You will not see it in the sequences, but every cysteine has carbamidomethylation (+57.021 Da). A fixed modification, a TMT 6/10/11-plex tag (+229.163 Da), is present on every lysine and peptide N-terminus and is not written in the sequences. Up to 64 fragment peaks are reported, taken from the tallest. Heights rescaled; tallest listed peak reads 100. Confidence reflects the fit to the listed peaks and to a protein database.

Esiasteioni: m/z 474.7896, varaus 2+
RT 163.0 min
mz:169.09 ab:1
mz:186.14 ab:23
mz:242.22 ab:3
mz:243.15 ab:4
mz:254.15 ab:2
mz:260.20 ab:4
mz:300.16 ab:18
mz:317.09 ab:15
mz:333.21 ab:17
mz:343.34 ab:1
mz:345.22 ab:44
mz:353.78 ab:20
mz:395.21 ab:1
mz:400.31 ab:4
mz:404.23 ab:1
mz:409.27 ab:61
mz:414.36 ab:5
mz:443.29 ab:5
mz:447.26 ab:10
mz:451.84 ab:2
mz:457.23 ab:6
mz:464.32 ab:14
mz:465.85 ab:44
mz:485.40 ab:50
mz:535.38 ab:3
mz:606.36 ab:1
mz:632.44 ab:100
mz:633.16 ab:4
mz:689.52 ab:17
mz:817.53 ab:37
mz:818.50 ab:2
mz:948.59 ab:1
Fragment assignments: y2+ +QL 260.20, y3+ +G 317.09, y4+ +F 464.32, y5+ +A 535.38, b1+ +L 343.34, b2+ +A 414.36, b3+ +A 485.40, b4+ +F 632.44, b5+ +G 689.52, b6+ +Q 817.53, y2-H2O+ 242.22, y2-NH3+ 243.15, y3-NH3+ 300.16, y4-NH3+ 447.26, p-H2O++ 465.85, b6+ iso1 818.50
Leading candidate: LAAFGQL
Confidence: 99%
Molecular formula: C42[13C]4H74N9[15N]O11
Mass error: +0.4 ppm
Explained intensity: 63%
Backbone bonds with an ion: 6 of 6
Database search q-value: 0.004
Protein: Interleukin enhancer-binding factor 3 (ILF3, Q12906)
Protein's organism: Homo sapiens
Precursor neutral mass: 947.565 Da
Order not shown by the fragments: none

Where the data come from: Sample: Homo sapiens. Experimental condition: run type: fraction series; strain: Jurkat; material: cells; health: T-cell acute lymphoblastic leukemia cell line; time: 4 hours; tmt channels: vehicle (DMSO) x3, ALV1 1 µM, ALV2 1 µM; fraction: 10. enzyme=trypsin. The instrument in this experiment was Orbitrap Fusion Lumos; ions were fragmented by CID. Expect fragment mass errors of up to 0.5 m/z.